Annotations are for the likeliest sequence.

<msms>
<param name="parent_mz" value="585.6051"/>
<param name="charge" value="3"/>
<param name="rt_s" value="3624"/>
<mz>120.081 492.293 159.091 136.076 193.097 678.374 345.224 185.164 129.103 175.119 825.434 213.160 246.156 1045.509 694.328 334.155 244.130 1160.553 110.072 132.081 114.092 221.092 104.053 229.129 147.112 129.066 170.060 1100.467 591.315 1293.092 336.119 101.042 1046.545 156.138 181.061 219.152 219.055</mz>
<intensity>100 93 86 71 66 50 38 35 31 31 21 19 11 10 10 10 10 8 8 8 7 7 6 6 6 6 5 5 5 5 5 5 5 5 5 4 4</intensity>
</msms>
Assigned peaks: {"F immonium": 120.081, "y4": 492.293, "W immonium": 159.091, "Y immonium": 136.076, "a2": 193.097, "y5": 678.374, "y3": 345.224, "y1": 175.119, "y6": 825.434, "y2": 246.156, "internal-FW": 334.155, "internal-DK": 244.130, "y9": 1160.553, "b2": 221.092, "M immonium": 104.053, "y2-17": 229.129, "internal-DGY": 336.119}
Candidate sequences:
- GYMDKDGYFWFVAR - 0.99
Calculated monoisotopic mass: 1753.7923 Da
Precursor error: +0.7 ppm
Intensity explained: 77%
Bonds covered: 8 of 13
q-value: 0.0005
Source protein: Acyl-coenzyme A synthetase ACSM3, mitochondrial (ACSM3, Q53FZ2)
Measured neutral mass: 1753.793 Da
Order not fixed by the main ion series: G1-Y2, M3-K5, D6-Y8

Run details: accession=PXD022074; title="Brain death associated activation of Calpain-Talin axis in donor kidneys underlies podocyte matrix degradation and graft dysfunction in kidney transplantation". The sample is from Homo sapiens. Conditions of this sample: run type: fraction series; material: kidney cortex biopsy, pooled; fraction: gel slice 12. Digest: trypsin. Measured on Q Exactive HF.